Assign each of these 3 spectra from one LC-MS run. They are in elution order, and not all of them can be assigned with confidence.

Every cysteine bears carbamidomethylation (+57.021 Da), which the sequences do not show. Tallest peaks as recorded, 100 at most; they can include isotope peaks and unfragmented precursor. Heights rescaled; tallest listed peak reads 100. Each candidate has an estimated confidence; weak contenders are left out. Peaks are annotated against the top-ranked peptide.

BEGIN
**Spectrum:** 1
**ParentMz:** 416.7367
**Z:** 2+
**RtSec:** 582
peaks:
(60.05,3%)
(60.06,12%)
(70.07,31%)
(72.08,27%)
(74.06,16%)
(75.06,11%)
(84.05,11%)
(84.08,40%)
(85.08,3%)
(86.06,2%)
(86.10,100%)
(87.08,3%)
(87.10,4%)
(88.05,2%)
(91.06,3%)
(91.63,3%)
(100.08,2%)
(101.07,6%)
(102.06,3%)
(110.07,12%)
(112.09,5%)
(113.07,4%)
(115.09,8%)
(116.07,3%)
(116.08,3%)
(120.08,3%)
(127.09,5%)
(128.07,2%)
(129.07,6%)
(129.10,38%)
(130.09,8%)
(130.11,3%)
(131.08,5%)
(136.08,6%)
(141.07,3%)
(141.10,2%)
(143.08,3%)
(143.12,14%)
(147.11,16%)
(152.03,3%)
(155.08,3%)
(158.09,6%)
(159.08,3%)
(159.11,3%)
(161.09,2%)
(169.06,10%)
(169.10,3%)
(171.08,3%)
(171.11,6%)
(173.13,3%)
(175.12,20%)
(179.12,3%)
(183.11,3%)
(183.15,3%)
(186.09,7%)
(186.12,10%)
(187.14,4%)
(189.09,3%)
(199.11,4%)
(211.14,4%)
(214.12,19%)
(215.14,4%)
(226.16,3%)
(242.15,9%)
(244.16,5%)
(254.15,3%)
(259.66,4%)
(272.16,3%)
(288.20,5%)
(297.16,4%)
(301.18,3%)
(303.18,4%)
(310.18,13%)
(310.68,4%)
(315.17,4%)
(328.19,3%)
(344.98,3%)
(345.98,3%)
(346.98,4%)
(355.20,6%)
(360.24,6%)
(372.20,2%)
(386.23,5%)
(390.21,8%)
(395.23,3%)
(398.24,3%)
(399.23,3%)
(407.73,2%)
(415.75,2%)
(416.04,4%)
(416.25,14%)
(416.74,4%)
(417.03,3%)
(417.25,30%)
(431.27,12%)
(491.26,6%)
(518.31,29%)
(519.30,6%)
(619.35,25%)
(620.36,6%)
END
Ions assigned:
147.11,y1 +K
360.24,y3 +GR
431.27,y4 +A
518.31,y5 +S
259.66,y5 2+
619.35,y6 +T
310.18,y6 2+
214.12,b2 +[+43.0058]-GL
315.17,b3 +T
129.10,y1-H2O
130.09,y1-NH3
301.18,y6-H2O 2+
297.16,b3-H2O
186.12,a2
407.73,precursor-H2O 2+
416.74,precursor 2+
60.05,imm S
74.06,imm T
84.08,imm K-NH3
86.10,imm L/I
112.09,imm R-NH3
85.08,imm K-NH3 M+1
87.10,imm L/I M+1
130.11,y1-H2O M+1
310.68,y6 2+ M+1
519.30,y5 M+1
620.36,y6 M+1
Peptide candidates:
- [+43.0058]-GLTSAGRK [0.80]
Measured neutral mass: 831.459 Da

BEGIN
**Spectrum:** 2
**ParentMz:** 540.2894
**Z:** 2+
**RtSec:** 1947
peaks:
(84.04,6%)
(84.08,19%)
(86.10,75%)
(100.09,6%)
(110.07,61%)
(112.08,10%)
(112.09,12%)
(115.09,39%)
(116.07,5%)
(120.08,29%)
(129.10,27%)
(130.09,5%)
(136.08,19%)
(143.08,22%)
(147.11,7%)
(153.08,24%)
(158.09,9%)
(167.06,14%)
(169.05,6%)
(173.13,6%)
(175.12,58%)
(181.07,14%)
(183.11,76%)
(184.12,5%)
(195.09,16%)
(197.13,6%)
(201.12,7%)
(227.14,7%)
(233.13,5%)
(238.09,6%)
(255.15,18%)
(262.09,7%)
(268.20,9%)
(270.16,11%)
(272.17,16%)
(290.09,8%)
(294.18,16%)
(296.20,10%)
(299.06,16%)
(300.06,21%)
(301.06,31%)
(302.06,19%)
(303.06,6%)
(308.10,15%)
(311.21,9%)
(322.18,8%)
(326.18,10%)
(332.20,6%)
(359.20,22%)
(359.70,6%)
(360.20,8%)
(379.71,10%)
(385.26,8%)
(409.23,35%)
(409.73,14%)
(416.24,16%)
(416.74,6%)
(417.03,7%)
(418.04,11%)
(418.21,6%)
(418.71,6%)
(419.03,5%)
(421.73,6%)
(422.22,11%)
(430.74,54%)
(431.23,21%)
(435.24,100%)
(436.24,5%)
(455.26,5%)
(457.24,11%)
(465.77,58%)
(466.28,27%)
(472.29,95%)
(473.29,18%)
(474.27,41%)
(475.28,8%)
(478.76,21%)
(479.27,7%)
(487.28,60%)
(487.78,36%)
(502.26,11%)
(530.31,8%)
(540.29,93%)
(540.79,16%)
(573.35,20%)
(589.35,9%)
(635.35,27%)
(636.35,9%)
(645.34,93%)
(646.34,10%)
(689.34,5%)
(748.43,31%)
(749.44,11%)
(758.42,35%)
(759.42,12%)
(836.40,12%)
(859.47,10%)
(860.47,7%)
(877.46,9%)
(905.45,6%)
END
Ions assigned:
175.12,y1 +R
435.24,y3 +PY
227.14,b2 +[+27.9949]-VV
530.31,b4 +FR
645.34,b5 +D
905.45,b7 +PY
158.09,y1-NH3
418.21,y3-NH3
689.34,y5-NH3
836.40,y6-NH3
877.46,a7
540.29,precursor 2+
112.09,imm R-NH3
120.08,imm F
136.08,imm Y
436.24,y3 M+1
540.79,precursor 2+ M+1
646.34,b5 M+1
Peptide candidates:
- [+27.9949]-VVFRDPYR [0.75]
Measured neutral mass: 1078.564 Da

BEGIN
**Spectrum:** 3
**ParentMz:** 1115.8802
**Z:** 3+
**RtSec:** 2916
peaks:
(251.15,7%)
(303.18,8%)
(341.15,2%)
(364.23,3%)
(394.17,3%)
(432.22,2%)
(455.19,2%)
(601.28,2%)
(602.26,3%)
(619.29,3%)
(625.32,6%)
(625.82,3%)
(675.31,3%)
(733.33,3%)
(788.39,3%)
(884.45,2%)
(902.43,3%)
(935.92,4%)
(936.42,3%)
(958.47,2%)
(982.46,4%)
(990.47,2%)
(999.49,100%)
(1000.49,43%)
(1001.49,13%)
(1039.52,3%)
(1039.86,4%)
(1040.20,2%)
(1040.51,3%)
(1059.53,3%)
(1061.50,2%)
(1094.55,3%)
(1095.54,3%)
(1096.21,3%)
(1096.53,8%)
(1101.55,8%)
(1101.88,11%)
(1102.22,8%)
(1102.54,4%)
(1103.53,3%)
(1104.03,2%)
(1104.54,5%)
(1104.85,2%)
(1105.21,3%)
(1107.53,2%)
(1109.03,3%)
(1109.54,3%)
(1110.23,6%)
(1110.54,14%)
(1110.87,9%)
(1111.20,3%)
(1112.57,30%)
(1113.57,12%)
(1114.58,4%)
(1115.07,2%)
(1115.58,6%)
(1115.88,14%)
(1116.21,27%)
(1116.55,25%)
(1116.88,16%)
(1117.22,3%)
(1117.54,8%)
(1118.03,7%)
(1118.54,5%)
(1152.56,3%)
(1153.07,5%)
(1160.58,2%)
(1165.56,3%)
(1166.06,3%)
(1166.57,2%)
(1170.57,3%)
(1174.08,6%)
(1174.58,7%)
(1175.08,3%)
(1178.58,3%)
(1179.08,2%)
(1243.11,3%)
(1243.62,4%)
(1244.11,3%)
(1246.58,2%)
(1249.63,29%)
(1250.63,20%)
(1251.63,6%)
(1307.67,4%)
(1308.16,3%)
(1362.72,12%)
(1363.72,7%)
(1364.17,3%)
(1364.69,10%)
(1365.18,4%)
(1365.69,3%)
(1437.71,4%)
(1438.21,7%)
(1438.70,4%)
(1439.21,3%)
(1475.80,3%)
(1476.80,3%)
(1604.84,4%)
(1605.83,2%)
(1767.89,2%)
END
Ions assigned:
303.18,y2 +QR
432.22,y3 +E
675.31,y5 +NE
788.39,y6 +L
902.43,y7 +N
999.49,y8 +P
1112.57,y9 +L
1249.63,y10 +H
625.32,y10 2+
1362.72,y11 +L
1475.80,y12 +I
1604.84,y13 +E
1767.89,y14 +Y
884.45,y14 2+
1178.58,y19 2+
1243.11,y20 2+ +E
1364.17,y22 2+ +NK
1437.71,y23 2+ +F
1039.52,y25 3+ +NK
619.29,b5
733.33,b6 +N
990.47,b8 +KE
1246.58,b10 +QQ
935.92,b15 2+
1117.54,b18 2+ +ILH
1174.08,b19 2+ +L
982.46,y8-NH3
1094.55,y9-H2O
1095.54,y9-NH3
455.19,b4-NH3
601.28,b5-H2O
602.26,b5-NH3
1109.03,b18-NH3 2+
1165.56,b19-NH3 2+
1115.88,precursor 3+
251.15,internal LH
364.23,internal ILH
936.42,b15 2+ M+1
1000.49,y8 M+1
1001.49,y8 M+2
1039.86,y25 3+ M+1
1040.20,y25 3+ M+2
1109.54,b18-NH3 2+ M+1
1113.57,y9 M+1
1114.58,y9 M+2
1116.21,precursor 3+ M+1
1116.55,precursor 3+ M+2
1116.88,precursor 3+ M+3
1118.03,b18 2+ M+1
1118.54,b18 2+ M+2
1166.06,b19-NH3 2+ M+1
1166.57,b19-NH3 2+ M+2
1174.58,b19 2+ M+1
1175.08,b19 2+ M+2
1179.08,y19 2+ M+1
1243.62,y20 2+ M+1
1250.63,y10 M+1
1251.63,y10 M+2
1363.72,y11 M+1
1438.21,y23 2+ M+1
1476.80,y12 M+1
Peptide candidates:
- [+43.0058]-ADNKFNKEQQNAFYEILHLPNLNEEQR [0.80]
Measured neutral mass: 3344.619 Da

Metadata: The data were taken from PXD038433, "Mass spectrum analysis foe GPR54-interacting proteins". Organism of origin: Mus musculus. Anti-Gpr54 co-IP from RAW264.7 whole-cell lysates; on-bead urea/DTT/iodoacetamide, trypsin digestion; nanoLC C18 (15 cm MagicC18) 100 min acetonitrile gradient; Q Exactive data-dependent top-10 MS/MS; Proteome Discoverer label-free search. Sample details: strain: RAW264.7; material: macrophage cell line whole-cell lysate; time: 20 minutes; extract: anti-Gpr54 immunoprecipitation, on-bead tryptic digest. Protease used: trypsin. Spectra from Q Exactive, fragmentation method HCD.